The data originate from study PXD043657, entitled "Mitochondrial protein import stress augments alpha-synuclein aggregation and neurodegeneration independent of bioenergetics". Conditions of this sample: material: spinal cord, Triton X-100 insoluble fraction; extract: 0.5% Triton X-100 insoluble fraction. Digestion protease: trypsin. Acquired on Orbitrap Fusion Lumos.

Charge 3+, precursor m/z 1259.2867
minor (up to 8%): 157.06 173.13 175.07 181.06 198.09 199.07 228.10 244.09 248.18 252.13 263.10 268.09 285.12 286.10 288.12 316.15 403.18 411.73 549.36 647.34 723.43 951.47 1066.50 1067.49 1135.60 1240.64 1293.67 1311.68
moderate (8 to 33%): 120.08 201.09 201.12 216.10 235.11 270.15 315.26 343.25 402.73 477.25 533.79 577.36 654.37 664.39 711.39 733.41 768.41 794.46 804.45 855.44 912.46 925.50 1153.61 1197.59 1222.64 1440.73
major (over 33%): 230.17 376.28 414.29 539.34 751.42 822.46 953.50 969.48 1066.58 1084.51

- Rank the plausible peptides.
  (tmt)-LAYSSAMLSSAESSLDFSQSSSLLN(deam)GGSGGDYK(tmt)
Match confidence: firm, 99%

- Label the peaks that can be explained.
  376.28 -> y1, 539.34 -> y2, 654.37 -> y3, 711.39 -> y4, 768.41 -> y5, 855.44 -> y6, 912.46 -> y7, 969.48 -> y8, 1084.51 -> y9, 1197.59 -> y10, 343.25 -> b1, 414.29 -> b2, 577.36 -> b3, 664.39 -> b4, 751.42 -> b5, 822.46 -> b6, 953.50 -> b7, 1066.58 -> b8, 1153.61 -> b9, 1240.64 -> b10, 1311.68 -> b11, 1440.73 -> b12, 951.47 -> y8-H2O, 1066.50 -> y9-H2O, 1067.49 -> y9-NH3, 733.41 -> b5-H2O, 804.45 -> b6-H2O, 1135.60 -> b9-H2O, 1222.64 -> b10-H2O, 1293.67 -> b11-H2O, 315.26 -> a1, 549.36 -> a3, 723.43 -> a5, 794.46 -> a6, 925.50 -> a7, 157.06 -> int(SS-H2O), 173.13 -> int(LS-CO), 175.07 -> int(SS), 198.09 -> int(SQ-H2O), 201.09 -> int(AE), 201.12 -> int(LS), 216.10 -> int(SQ), 235.11 -> int(AY), 263.10 -> int(DF), 288.12 -> int(SAE), 316.15 -> int(SLD), 403.18 -> int(SSLD), 120.08 -> F immonium, 230.17 -> cleaved tag

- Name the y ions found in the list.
  y1, y2, y3, y4, y5, y6, y7, y8, y9 and y10.

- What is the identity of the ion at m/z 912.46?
  The m/z 912.46 peak is y7, meaning the last 7 residues (GSGGDYK), charge 1+.

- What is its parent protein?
  Neurofilament medium polypeptide (Nefm, P08553), residues 61 to 93.

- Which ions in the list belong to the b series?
  b1, b2, b3, b4, b5, b6, b7, b8, b9, b10, b11 and b12.